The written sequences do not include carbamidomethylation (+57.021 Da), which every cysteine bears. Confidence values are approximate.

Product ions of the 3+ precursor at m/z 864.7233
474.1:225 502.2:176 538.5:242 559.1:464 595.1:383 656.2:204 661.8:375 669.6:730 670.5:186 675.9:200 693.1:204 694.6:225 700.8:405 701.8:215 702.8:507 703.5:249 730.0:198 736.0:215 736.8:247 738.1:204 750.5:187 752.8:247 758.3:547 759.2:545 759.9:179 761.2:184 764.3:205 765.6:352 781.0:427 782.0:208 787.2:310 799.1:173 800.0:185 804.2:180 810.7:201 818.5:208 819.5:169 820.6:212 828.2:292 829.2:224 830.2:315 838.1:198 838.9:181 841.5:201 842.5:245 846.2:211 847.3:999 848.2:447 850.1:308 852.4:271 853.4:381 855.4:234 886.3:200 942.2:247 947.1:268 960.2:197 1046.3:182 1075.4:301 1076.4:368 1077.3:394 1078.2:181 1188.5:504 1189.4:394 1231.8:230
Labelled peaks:
* 502.2 = y_4
* 559.1 = y_5
* 787.2 = y_8
* 947.1 = y_9
* 1076.4 = y_10
* 702.8 = y_14++
* 474.1 = b_5
* 1075.4 = b_10
* 1188.5 = b_11
* 960.2 = b_19++
* 1046.3 = b_21++
* 656.2 = y_6-NH3
* 1189.4 = b_11 13C
Best hit: VPGYGLCTNIIN[Deamidated]GGVECGGNGPDDR
Certainty: low, 60%
Also possible: VPGYGLCTNIINGGVECGGNGPDDR as its M+1 isotope [very low, 10%]
A deamidated peptide is hard to tell from a heavier isotope of the unmodified one.
Measured neutral mass: 2591.148 Da

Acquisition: The protein sample was treated with trypsin for digestion. Fragmented by CID. Expect fragment mass errors of up to 0.5 m/z.